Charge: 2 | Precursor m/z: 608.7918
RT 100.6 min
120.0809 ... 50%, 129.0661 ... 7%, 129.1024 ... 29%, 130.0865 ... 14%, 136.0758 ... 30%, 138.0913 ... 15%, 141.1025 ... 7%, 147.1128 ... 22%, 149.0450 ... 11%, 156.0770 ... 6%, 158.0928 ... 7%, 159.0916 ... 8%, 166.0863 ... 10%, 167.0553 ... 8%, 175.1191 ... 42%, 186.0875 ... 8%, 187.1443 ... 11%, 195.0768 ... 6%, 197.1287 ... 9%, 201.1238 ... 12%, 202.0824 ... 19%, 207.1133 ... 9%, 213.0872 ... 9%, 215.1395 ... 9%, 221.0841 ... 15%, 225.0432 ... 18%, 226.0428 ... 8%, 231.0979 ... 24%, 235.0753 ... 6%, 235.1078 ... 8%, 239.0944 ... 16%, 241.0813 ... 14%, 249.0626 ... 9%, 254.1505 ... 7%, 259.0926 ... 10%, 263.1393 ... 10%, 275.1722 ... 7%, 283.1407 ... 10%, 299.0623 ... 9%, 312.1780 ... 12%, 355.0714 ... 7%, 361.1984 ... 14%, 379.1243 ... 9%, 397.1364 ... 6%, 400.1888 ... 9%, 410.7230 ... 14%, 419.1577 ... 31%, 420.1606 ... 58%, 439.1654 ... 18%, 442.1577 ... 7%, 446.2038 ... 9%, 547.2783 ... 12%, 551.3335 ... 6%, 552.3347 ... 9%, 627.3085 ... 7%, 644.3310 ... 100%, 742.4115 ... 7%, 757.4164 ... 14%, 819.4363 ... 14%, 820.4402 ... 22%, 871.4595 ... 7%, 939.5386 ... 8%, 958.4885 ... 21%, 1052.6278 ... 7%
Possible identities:
- EESNLPWWR [near certain]
Formula: C56H77N15O16; Precursor mass error: +1.5 ppm; Intensity explained: 30%; Bonds covered: 7 of 8; Protein's organism: Homo sapiens; Cleavage: one end was not made by the enzyme; Stretches of unproven order: none
Ions assigned: y1-NH3 at 158.0928, immonium W at 159.0916, y1 at 175.1191, a2 at 231.0979, b2-H2O at 241.0813, b2 at 259.0926, y2 at 361.1984, b4-H2O at 442.1577, y3 at 547.2783, y4-NH3 at 627.3085, y4 at 644.3310, y5 at 757.4164, y6 at 871.4595, y7 at 958.4885

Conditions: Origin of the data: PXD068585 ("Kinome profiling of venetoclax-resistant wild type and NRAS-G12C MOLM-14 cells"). The sample comes from Homo sapiens. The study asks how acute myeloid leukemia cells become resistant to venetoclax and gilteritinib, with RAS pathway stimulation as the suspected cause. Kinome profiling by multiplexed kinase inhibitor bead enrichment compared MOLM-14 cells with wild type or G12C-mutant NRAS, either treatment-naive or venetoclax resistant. Digestion: trypsin. Mass spectrometer: Q Exactive HF. Fragmentation method: HCD.